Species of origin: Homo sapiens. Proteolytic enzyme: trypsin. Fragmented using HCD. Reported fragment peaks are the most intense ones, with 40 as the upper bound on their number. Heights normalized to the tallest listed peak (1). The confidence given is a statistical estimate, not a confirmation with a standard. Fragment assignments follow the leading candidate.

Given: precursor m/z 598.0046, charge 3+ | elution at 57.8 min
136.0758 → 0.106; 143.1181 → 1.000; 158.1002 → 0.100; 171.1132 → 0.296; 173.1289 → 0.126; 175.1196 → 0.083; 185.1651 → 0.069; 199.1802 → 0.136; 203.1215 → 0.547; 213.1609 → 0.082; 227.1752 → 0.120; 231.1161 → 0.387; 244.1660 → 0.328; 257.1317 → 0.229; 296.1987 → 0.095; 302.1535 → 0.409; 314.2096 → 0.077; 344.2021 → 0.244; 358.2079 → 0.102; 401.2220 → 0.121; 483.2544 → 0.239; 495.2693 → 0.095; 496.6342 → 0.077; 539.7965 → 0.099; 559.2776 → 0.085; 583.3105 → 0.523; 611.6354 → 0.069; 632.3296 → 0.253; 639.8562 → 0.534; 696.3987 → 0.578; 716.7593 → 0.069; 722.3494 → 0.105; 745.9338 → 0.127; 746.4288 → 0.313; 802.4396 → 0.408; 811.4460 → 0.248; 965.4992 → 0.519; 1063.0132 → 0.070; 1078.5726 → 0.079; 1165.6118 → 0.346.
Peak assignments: {"a2": 143.1181, "y12++": 696.3987, "int MV-CO": 203.1215, "y11++": 639.8562, "y10++": 583.3105, "y8": 965.4992, "b3": 302.1535, "y7": 802.4396, "int MV": 231.1161, "y10": 1165.6118, "y2": 244.1660, "b2": 171.1132, "y5": 632.3296, "y14++": 811.4460, "int IMV": 344.2021, "y8++": 483.2544, "int LL-CO": 199.1802, "y13++": 745.9338, "b4": 401.2220, "int LL": 227.1752, "immonium Y": 136.0758, "y3": 358.2079, "y9++": 539.7965, "y4": 495.2693, "int LLS-H2O": 296.1987, "int VL": 213.1609, "y9": 1078.5726, "int LLS": 314.2096, "int VL-CO": 185.1651}
Candidate peptides:
#1 GIMVLLSIYGLHHNPK (confident)
PTMs: none | Formula: C83H134N22O20S | Calculated mass: 1790.9865 Da | Backbone bonds with an ion: 12 of 15 | Precursor neutral mass: 1790.992 Da